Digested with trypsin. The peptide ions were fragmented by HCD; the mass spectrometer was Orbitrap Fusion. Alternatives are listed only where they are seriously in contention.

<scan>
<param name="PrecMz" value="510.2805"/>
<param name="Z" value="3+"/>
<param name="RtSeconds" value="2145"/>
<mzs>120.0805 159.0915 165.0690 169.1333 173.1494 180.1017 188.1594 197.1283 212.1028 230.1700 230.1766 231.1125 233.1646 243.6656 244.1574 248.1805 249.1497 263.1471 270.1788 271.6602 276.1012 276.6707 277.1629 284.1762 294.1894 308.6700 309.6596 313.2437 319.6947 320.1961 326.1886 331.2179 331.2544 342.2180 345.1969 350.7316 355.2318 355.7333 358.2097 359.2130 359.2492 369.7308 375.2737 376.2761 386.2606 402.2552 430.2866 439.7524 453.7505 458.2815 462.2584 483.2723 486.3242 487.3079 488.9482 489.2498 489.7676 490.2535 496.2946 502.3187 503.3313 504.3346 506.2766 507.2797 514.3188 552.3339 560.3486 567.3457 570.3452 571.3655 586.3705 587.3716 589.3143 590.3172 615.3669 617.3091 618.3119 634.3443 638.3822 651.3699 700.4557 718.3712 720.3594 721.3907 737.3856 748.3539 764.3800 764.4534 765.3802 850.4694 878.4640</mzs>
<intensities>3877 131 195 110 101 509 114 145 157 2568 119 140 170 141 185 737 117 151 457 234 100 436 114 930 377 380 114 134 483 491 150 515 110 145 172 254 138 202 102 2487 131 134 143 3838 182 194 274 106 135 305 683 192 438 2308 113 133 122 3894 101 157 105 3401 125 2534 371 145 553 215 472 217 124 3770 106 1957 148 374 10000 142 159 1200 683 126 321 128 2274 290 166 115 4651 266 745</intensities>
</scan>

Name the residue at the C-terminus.
K, lysine.

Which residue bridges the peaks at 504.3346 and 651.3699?
The gap equals 147.0353 and corresponds to methionine (M) with oxidation, which has a residue mass of 147.0354.

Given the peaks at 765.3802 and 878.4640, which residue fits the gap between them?
Delta = 113.0838; match: leucine or isoleucine (L/I) (residue mass 113.0841).

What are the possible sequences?
(+229.16)-EMQFLM(+15.99)QK(+229.16), 99%

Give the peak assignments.
376.28 y1, 504.33 y2, 651.37 y3, 326.19 y3++, 764.45 y4, 359.21 b1, 490.25 b2, 618.31 b3, 765.38 b4, 878.46 b5, 359.25 y1-NH3, 486.32 y2-H2O, 487.31 y2-NH3, 244.16 y2-NH3++, 587.37 y3-CH4SO, 634.34 y3-NH3, 294.19 y3-CH4SO++, 700.46 y4-CH4SO, 748.35 b4-NH3, 331.22 a1, 462.26 a2, 590.32 a3, 737.39 a4, 850.47 a5, 488.95 p-CH4SO+++, 276.10 internal-M(+15.99)Q, 120.08 immonium F, 230.17 cleaved tag

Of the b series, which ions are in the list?
b1, b2, b3, b4 and b5.

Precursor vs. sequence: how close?
m/z (calc) = 510.2804; error = +0.1 ppm.

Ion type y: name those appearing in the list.
y1, y2, y3 and y4.